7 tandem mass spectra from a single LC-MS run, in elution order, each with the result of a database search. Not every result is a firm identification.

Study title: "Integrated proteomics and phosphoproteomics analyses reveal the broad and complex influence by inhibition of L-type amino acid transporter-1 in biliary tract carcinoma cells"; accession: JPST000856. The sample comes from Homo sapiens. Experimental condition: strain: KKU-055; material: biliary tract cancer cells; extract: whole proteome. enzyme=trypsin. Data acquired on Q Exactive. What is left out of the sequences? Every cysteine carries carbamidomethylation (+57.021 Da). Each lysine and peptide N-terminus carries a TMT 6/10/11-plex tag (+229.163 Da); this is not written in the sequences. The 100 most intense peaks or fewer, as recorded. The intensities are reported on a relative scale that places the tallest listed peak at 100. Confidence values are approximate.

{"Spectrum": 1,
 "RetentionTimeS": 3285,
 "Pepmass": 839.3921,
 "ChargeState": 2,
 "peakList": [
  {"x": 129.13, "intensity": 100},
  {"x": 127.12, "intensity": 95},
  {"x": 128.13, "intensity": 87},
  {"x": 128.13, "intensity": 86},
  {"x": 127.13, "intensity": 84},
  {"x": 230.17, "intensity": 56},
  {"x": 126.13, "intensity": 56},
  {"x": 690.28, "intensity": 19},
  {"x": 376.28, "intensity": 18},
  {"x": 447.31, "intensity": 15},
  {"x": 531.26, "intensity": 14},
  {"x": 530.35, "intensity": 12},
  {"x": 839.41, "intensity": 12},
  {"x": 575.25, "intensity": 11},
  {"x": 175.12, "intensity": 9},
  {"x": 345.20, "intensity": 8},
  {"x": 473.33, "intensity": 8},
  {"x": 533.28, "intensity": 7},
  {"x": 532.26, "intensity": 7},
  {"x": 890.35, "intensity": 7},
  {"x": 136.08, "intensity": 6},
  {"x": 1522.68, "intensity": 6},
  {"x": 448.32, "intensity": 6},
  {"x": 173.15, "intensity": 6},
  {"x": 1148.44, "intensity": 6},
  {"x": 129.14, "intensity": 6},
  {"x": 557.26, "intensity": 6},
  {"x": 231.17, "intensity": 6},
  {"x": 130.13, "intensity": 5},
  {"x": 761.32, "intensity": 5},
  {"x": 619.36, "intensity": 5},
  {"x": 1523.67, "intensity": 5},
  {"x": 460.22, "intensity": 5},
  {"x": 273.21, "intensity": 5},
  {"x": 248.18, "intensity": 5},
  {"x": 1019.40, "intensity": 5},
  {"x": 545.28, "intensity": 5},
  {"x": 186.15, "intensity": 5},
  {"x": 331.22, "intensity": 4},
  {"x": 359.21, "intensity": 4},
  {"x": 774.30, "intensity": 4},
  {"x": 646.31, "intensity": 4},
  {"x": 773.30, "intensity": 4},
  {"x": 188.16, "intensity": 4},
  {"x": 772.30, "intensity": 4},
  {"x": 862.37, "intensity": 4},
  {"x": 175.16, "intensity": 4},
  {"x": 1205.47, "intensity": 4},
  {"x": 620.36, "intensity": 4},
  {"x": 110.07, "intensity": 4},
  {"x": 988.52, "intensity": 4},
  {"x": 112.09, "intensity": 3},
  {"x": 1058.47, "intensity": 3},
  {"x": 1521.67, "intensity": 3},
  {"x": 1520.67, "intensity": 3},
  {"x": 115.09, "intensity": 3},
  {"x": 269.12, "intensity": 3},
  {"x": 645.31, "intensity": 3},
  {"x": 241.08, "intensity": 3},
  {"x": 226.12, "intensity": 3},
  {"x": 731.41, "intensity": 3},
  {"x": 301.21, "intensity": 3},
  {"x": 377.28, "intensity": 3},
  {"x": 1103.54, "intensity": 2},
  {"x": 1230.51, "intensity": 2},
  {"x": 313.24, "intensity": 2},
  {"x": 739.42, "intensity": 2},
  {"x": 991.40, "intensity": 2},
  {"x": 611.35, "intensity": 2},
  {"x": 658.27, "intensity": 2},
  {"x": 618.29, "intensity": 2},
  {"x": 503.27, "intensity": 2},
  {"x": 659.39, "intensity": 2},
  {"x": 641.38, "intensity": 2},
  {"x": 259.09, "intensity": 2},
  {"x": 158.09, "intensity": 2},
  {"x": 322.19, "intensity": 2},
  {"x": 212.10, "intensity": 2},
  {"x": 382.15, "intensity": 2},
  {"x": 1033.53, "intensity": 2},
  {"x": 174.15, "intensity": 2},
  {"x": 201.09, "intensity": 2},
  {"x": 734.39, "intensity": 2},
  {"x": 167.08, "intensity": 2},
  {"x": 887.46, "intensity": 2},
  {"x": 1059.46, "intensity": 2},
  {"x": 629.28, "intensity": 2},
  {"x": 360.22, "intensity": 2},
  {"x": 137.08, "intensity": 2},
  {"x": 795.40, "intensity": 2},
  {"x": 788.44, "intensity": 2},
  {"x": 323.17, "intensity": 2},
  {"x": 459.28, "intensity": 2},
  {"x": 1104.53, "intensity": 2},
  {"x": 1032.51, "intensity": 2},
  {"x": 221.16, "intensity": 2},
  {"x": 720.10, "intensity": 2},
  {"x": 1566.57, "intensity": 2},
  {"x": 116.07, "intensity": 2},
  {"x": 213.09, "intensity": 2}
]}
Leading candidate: DDDDAEEEGPK, probability 0.90
Calculated monoisotopic mass: 1676.7783 Da
Measured neutral mass: 1676.770 Da
Order not fixed by the main ion series: none
Marked peaks:
* 126.13 = reporter
* 127.12 = reporter
* 127.13 = reporter
* 128.13 = reporter
* 128.13 = reporter
* 129.13 = reporter
* 129.14 = reporter
* 130.13 = reporter
* 230.17 = cleaved tag
* 231.17 = cleaved tag isotope
* 345.20 = b1+
* 376.28 = y1+
* 377.28 = y1+ isotope
* 460.22 = b2+
* 473.33 = y2+
* 530.35 = y3+
* 575.25 = b3+
* 641.38 = y4-H2O+
* 659.39 = y4+
* 690.28 = b4+
* 761.32 = b5+
* 788.44 = y5+
* 862.37 = a6+
* 890.35 = b6+
* 988.52 = y7+
* 991.40 = a7+
* 1019.40 = b7+
* 1103.54 = y8+
* 1148.44 = b8+
* 1205.47 = b9+

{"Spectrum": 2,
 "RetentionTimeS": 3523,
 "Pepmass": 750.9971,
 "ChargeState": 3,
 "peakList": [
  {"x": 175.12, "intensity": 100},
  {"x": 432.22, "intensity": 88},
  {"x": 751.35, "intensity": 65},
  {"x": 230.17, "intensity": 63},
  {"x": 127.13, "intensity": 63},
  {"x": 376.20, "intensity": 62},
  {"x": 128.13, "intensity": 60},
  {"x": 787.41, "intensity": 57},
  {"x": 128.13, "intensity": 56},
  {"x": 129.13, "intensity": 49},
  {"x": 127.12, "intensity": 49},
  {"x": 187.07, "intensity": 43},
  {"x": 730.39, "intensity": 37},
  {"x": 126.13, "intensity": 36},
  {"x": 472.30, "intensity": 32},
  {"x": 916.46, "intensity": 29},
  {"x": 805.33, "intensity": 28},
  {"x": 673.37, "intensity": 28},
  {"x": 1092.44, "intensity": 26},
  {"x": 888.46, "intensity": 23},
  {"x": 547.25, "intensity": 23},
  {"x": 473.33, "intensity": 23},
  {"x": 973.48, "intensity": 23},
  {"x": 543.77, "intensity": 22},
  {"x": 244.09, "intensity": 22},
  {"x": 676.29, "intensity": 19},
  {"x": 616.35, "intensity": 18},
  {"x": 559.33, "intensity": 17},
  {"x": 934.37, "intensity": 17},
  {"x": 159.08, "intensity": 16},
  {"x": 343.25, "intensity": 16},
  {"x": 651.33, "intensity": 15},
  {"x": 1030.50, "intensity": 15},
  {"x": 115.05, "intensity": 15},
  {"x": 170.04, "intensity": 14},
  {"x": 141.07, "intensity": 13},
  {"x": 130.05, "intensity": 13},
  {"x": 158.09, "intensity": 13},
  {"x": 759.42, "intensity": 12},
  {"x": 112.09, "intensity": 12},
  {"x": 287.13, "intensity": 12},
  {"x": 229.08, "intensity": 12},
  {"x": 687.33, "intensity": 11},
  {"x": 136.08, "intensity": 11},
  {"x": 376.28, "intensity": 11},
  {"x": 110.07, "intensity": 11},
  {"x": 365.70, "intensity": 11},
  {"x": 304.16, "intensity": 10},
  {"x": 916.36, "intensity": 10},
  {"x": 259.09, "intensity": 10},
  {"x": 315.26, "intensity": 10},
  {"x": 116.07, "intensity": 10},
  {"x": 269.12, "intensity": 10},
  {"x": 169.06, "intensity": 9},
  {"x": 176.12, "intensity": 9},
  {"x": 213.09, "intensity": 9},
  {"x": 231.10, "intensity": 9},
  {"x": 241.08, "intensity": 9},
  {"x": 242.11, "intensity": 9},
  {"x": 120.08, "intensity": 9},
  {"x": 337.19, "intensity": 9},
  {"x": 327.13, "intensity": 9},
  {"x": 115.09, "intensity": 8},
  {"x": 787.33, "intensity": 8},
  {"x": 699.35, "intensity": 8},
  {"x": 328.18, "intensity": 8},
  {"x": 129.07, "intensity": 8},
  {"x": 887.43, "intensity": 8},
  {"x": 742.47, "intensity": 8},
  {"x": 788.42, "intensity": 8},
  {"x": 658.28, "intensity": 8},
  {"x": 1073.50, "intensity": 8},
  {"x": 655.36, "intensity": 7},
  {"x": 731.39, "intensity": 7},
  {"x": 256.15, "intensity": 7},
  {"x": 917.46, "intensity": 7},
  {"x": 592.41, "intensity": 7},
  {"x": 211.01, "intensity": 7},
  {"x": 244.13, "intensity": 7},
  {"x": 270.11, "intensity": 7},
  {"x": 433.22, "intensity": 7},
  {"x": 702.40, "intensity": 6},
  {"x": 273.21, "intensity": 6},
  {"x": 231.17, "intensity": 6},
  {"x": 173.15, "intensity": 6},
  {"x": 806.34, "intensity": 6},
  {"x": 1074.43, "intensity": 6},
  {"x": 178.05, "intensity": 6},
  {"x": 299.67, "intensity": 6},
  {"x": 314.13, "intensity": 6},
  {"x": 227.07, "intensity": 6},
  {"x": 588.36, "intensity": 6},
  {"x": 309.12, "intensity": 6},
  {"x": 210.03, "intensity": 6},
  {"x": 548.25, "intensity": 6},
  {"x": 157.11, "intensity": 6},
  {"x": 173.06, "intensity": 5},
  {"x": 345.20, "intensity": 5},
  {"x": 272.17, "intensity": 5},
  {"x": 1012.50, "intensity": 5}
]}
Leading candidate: LESGGGGEGGEGTEEEDGAER, probability 0.99
Calculated monoisotopic mass: 2249.9723 Da
Measured neutral mass: 2249.969 Da
Order not fixed by the main ion series: G12-T13, G18-A19
Marked peaks:
* 112.09 = immonium R-NH3
* 115.05 = int(GG)
* 126.13 = reporter
* 127.12 = reporter
* 127.13 = reporter
* 128.13 = reporter
* 128.13 = reporter
* 129.07 = int(GA)
* 129.13 = reporter
* 141.07 = int(GT-H2O)
* 157.11 = y1-H2O+
* 158.09 = y1-NH3+
* 159.08 = int(GT)
* 169.06 = int(GE-H2O)
* 173.06 = int(DG)
* 175.12 = y1+
* 176.12 = y1+ isotope
* 187.07 = int(GE)
* 213.09 = int(TE-H2O)
* 230.17 = cleaved tag
* 231.10 = int(TE)
* 231.17 = cleaved tag isotope
* 241.08 = int(EE-H2O)
* 244.09 = int(GGE)
* 259.09 = int(EE)
* 287.13 = y2-NH3+
* 304.16 = y2+
* 315.26 = a1+
* 343.25 = b1+
* 432.22 = y4+
* 433.22 = y4+ isotope
* 472.30 = b2+
* 547.25 = y5+
* 548.25 = y5+ isotope
* 559.33 = b3+
* 588.36 = a4+
* 616.35 = b4+
* 655.36 = b5-H2O+
* 658.28 = y6-H2O+
* 673.37 = b5+
* 676.29 = y6+
* 702.40 = a6+
* 730.39 = b6+
* 731.39 = b6+ isotope
* 759.42 = a7+
* 787.41 = b7+
* 788.42 = b7+ isotope
* 805.33 = y7+
* 806.34 = y7+ isotope
* 888.46 = a8+
* 916.36 = y8-H2O+
* 916.46 = b8+
* 917.46 = b8+ isotope
* 934.37 = y8+
* 973.48 = b9+
* 1012.50 = b10-H2O+
* 1030.50 = b10+
* 1074.43 = y10-H2O+
* 1092.44 = y10+

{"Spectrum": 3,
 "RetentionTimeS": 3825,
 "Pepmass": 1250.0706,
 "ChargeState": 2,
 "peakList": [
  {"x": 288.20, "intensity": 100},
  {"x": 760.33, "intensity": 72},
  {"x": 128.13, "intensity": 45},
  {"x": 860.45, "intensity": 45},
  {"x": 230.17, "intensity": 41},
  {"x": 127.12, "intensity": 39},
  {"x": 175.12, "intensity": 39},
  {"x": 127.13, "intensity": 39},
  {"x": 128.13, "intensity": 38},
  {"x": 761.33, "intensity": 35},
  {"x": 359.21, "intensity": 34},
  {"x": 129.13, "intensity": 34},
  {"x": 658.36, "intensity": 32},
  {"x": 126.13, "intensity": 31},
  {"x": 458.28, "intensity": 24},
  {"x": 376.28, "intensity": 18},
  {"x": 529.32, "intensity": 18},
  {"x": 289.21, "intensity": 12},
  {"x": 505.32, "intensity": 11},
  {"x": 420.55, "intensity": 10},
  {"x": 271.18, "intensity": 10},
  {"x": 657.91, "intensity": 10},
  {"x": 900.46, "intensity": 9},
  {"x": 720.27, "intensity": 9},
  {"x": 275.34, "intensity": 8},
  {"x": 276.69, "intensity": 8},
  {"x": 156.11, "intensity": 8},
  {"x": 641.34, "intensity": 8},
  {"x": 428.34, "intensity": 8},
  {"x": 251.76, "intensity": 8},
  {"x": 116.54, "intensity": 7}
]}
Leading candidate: EVAENQQNQS[+79.9663]SDPEEEK, probability 0.50; EVAENQQNQSS[+79.9663]DPEEEK, probability 0.45
Measured neutral mass: 2498.127 Da
Marked peaks (first sequence):
* 126.13 = reporter
* 127.12 = reporter
* 127.13 = reporter
* 128.13 = reporter
* 128.13 = reporter
* 129.13 = reporter
* 230.17 = cleaved tag
* 359.21 = b1+
* 376.28 = y1+
* 458.28 = b2+
* 505.32 = y2+
* 529.32 = b3+
* 658.36 = b4+
* 860.45 = y5+
* 900.46 = b6+

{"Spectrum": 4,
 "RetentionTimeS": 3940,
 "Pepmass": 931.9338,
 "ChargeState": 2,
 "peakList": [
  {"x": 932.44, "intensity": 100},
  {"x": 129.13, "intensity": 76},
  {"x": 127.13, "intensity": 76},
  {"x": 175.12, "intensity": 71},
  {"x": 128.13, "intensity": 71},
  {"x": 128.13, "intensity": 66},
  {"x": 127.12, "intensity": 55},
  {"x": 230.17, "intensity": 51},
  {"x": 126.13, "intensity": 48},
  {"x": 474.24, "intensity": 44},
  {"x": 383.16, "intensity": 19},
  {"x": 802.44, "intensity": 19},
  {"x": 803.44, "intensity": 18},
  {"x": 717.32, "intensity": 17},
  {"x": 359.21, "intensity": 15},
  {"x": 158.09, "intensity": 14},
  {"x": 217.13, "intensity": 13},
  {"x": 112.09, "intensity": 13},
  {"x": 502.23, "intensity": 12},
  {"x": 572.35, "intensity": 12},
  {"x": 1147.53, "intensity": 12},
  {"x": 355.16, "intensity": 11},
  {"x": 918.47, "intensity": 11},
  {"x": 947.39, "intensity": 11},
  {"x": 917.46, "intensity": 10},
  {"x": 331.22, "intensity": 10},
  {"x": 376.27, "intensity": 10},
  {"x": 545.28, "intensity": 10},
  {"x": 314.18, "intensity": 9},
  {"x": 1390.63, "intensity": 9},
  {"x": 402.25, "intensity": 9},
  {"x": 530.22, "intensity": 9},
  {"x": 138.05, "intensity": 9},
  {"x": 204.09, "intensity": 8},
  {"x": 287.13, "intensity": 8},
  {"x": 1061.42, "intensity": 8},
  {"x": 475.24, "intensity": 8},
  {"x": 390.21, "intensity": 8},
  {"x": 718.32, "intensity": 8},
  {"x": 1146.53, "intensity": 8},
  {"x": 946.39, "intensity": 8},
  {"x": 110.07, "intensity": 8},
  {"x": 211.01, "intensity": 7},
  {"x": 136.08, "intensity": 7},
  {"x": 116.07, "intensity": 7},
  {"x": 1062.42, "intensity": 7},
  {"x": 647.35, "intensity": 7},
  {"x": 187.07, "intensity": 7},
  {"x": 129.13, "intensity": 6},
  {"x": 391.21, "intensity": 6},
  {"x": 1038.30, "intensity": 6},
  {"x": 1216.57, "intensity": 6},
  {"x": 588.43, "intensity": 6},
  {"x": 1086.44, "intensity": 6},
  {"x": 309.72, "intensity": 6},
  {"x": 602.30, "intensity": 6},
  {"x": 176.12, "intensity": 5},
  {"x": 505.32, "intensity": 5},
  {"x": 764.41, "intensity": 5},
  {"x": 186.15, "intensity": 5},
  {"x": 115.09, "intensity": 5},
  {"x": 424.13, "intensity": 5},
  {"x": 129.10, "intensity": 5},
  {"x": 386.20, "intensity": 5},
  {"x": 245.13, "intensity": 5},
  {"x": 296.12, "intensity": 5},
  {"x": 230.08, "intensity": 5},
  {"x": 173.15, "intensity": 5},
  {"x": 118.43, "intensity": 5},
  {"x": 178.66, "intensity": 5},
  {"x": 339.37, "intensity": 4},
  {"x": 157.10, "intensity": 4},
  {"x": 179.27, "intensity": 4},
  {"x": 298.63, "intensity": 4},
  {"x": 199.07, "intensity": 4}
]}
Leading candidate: EDAGDNDDTEGAIGVR, probability 0.99
Calculated monoisotopic mass: 1861.8493 Da
Measured neutral mass: 1861.853 Da
Order not fixed by the main ion series: N6-D7, T9-E10, G11-V15
Marked peaks:
* 112.09 = immonium R-NH3
* 126.13 = reporter
* 127.12 = reporter
* 127.13 = reporter
* 128.13 = reporter
* 128.13 = reporter
* 129.10 = int(GV-CO)
* 129.13 = reporter
* 129.13 = reporter
* 157.10 = int(GV)
* 158.09 = y1-NH3+
* 175.12 = y1+
* 176.12 = y1+ isotope
* 187.07 = int(DA)
* 230.08 = int(DN)
* 230.17 = cleaved tag
* 314.18 = y3-NH3+
* 331.22 = a1+
* 359.21 = b1+
* 474.24 = b2+
* 475.24 = b2+ isotope
* 545.28 = b3+
* 572.35 = y6+
* 602.30 = b4+
* 717.32 = b5+
* 718.32 = b5+ isotope
* 802.44 = y8+
* 803.44 = y8+ isotope
* 917.46 = y9+
* 918.47 = y9+ isotope
* 946.39 = b7+
* 1061.42 = b8+
* 1146.53 = y11+

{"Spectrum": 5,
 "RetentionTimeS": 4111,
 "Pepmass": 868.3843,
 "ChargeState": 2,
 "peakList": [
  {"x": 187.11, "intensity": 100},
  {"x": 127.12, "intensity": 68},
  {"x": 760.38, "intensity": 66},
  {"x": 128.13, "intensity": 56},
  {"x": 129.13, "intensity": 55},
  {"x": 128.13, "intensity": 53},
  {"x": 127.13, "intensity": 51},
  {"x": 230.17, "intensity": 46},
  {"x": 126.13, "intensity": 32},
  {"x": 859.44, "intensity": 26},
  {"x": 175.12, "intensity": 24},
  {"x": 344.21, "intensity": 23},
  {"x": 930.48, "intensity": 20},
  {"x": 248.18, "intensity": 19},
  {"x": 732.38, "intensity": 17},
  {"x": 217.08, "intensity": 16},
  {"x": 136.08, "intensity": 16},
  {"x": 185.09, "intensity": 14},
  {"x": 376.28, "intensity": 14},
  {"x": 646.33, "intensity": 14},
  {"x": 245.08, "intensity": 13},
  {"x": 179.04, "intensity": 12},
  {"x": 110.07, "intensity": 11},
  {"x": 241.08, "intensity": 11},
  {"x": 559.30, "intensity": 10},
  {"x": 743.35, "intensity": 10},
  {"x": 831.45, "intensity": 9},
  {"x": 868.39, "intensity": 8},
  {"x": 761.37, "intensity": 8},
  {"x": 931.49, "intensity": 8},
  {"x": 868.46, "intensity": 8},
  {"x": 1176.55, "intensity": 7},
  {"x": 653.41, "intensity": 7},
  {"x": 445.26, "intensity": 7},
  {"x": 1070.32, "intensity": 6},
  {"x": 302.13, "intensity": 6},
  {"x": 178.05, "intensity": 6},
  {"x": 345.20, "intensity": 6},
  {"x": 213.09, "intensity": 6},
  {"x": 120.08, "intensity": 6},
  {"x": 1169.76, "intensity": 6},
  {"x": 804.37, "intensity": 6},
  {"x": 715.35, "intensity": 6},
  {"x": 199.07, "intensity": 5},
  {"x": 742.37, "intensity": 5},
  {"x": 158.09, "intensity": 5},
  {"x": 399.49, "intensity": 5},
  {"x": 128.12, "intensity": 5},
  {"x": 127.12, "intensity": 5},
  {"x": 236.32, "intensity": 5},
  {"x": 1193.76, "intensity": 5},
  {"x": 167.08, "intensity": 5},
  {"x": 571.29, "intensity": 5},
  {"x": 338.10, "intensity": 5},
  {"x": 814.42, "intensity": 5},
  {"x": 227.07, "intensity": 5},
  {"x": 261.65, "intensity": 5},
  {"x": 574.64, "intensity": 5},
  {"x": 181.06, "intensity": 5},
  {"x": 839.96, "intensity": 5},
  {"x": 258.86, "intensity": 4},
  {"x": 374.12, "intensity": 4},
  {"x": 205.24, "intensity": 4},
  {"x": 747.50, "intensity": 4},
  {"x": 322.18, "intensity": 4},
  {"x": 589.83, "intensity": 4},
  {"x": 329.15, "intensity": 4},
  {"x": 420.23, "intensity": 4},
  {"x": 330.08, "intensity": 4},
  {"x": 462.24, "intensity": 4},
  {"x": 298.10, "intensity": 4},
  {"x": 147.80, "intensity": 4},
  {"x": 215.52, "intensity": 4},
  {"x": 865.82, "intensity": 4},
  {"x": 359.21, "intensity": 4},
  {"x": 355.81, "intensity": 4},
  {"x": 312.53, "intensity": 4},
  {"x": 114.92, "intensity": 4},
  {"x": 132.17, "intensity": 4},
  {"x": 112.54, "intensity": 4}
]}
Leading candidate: NTNSNVAMDEEDPA, probability 0.99
Calculated monoisotopic mass: 1734.7569 Da
Measured neutral mass: 1734.754 Da
Order not fixed by the main ion series: M8-D9, P13-A14
Marked peaks:
* 126.13 = reporter
* 127.12 = reporter
* 127.12 = reporter
* 127.13 = reporter
* 128.12 = reporter
* 128.13 = reporter
* 128.13 = reporter
* 129.13 = reporter
* 185.09 = int(DP-CO)
* 187.11 = y2+
* 213.09 = int(DP)
* 217.08 = int(DE-CO)
* 227.07 = int(DE-H2O)
* 230.17 = cleaved tag
* 245.08 = int(DE)
* 302.13 = y3+
* 344.21 = b1+
* 374.12 = int(DEE)
* 445.26 = b2+
* 559.30 = b3+
* 646.33 = b4+
* 732.38 = a5+
* 742.37 = b5-H2O+
* 743.35 = b5-NH3+
* 760.38 = b5+
* 831.45 = a6+
* 859.44 = b6+
* 868.39 = parent++
* 930.48 = b7+
* 931.49 = b7+ isotope
* 1176.55 = b9+

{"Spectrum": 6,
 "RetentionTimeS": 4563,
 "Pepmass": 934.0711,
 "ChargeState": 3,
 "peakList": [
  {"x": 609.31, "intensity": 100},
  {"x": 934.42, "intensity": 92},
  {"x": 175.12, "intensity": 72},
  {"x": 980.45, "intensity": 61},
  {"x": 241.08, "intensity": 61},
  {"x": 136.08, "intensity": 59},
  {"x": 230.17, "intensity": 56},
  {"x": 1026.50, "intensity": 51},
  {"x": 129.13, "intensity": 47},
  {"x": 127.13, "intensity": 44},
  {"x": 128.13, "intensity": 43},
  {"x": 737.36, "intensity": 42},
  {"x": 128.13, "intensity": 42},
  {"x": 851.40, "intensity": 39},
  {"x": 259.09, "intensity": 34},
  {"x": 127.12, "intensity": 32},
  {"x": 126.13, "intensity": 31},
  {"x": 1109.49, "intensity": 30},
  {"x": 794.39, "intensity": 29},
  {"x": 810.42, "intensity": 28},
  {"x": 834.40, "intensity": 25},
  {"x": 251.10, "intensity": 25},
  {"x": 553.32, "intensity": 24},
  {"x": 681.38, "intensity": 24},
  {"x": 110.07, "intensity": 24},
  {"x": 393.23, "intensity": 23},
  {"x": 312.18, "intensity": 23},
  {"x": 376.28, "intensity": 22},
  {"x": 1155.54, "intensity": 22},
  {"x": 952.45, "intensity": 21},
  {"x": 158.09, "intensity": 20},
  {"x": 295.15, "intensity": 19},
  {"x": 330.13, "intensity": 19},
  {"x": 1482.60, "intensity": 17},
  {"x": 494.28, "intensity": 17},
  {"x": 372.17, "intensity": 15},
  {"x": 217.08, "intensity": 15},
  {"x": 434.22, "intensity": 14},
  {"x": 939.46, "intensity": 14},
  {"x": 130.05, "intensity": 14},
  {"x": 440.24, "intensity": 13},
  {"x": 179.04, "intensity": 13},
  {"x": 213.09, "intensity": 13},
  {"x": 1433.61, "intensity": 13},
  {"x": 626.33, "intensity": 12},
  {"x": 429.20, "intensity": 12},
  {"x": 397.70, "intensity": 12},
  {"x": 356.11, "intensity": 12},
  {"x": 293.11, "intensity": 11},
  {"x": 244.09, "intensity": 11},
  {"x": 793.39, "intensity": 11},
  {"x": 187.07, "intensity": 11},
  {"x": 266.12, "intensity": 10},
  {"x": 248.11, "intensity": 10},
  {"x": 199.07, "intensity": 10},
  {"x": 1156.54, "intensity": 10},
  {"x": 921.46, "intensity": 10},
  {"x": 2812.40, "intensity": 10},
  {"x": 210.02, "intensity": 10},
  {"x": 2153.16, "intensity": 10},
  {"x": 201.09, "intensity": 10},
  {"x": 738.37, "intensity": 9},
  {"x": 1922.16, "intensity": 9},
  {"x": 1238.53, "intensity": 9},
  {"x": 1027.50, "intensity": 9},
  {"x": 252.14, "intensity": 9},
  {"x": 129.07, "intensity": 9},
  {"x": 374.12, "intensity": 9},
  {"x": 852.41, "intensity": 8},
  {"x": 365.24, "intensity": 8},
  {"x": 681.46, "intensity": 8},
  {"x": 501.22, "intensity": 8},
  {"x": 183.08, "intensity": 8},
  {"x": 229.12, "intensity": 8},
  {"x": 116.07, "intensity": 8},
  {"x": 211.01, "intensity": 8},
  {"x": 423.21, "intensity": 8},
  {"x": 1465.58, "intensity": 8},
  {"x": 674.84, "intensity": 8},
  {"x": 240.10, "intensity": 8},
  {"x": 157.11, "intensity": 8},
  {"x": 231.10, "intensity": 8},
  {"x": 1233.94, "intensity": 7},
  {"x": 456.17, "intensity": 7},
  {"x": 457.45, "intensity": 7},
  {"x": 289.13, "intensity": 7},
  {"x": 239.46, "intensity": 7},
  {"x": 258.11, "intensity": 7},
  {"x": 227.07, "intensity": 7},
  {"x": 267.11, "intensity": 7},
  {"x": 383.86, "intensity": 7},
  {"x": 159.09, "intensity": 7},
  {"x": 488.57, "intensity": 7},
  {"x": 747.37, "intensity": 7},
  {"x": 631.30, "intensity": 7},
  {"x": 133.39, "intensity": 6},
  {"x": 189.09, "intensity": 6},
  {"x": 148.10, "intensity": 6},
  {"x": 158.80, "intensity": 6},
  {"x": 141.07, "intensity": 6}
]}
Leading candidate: YTDQGGEEEEDYESEEQLQHR, probability 0.99
Calculated monoisotopic mass: 2799.1946 Da
Measured neutral mass: 2799.191 Da
Order not fixed by the main ion series: none
Marked peaks:
* 110.07 = immonium H
* 126.13 = reporter
* 127.12 = reporter
* 127.13 = reporter
* 128.13 = reporter
* 128.13 = reporter
* 129.13 = reporter
* 136.08 = immonium Y
* 157.11 = y1-H2O+
* 158.09 = y1-NH3+
* 175.12 = y1+
* 187.07 = int(GE)
* 189.09 = int(TD-CO)
* 199.07 = int(TD-H2O)
* 217.08 = int(TD)
* 230.17 = cleaved tag
* 231.10 = int(EE-CO)
* 240.10 = int(EQ-H2O)
* 241.08 = int(EE-H2O)
* 244.09 = int(DQ)
* 258.11 = int(EQ)
* 259.09 = int(EE)
* 266.12 = int(QH)
* 293.11 = int(YE)
* 295.15 = y2-NH3+
* 312.18 = y2+
* 356.11 = int(EED-H2O)
* 365.24 = a1+
* 374.12 = int(EED)
* 393.23 = b1+
* 423.21 = y3-NH3+
* 440.24 = y3+
* 494.28 = b2+
* 553.32 = y4+
* 609.31 = b3+
* 681.38 = y5+
* 737.36 = b4+
* 793.39 = y6-NH3+
* 794.39 = b5+
* 810.42 = y6+
* 851.40 = b6+
* 852.41 = b6+ isotope
* 921.46 = y7-H2O+
* 939.46 = y7+
* 952.45 = a7+
* 980.45 = b7+
* 1026.50 = y8+
* 1027.50 = y8+ isotope
* 1109.49 = b8+
* 1155.54 = y9+
* 1156.54 = y9+ isotope
* 1238.53 = b9+
* 1433.61 = y11+
* 1465.58 = b11-NH3+
* 1482.60 = b11+

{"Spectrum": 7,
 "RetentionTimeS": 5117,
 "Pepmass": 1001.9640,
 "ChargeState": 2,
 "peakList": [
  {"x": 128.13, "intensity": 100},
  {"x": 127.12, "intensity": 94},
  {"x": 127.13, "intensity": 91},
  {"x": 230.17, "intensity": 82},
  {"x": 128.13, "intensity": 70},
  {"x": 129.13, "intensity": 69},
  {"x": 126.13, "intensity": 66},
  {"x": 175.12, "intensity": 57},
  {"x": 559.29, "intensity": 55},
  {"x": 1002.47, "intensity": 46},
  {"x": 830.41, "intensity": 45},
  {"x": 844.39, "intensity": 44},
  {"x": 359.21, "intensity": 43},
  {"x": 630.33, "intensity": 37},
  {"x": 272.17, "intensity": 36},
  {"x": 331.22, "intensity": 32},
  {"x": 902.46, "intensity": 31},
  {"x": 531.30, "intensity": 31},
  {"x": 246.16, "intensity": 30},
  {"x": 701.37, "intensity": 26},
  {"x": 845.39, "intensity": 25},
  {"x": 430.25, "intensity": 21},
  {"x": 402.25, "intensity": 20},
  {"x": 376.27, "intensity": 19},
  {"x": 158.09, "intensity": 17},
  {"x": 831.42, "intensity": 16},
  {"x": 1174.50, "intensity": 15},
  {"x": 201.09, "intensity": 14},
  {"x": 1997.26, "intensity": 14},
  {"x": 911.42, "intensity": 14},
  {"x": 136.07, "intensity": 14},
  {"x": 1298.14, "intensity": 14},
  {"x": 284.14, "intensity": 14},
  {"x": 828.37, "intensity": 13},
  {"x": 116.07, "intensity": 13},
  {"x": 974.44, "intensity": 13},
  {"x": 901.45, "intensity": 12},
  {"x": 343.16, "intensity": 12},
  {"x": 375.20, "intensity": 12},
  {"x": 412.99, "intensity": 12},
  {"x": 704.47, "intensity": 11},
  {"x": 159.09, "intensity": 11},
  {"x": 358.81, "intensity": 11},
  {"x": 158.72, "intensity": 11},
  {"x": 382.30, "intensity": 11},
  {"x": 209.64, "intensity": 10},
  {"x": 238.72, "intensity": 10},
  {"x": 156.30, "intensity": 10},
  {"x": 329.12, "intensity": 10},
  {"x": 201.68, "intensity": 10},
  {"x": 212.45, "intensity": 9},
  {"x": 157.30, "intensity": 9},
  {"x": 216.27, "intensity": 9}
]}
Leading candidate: EAEAAEAEEPWGEEAR, probability 0.99
Calculated monoisotopic mass: 2001.9119 Da
Measured neutral mass: 2001.913 Da
Order not fixed by the main ion series: P10-E13
Marked peaks:
* 126.13 = reporter
* 127.12 = reporter
* 127.13 = reporter
* 128.13 = reporter
* 128.13 = reporter
* 129.13 = reporter
* 158.09 = y1-NH3+
* 159.09 = immonium W
* 175.12 = y1+
* 201.09 = int(AE)
* 230.17 = cleaved tag
* 246.16 = y2+
* 284.14 = int(PW)
* 331.22 = a1+
* 343.16 = int(AEAA)
* 359.21 = b1+
* 375.20 = y3+
* 402.25 = a2+
* 430.25 = b2+
* 531.30 = a3+
* 559.29 = b3+
* 630.33 = b4+
* 701.37 = b5+
* 830.41 = b6+
* 831.42 = b6+ isotope
* 844.39 = y7+
* 845.39 = y7+ isotope
* 901.45 = b7+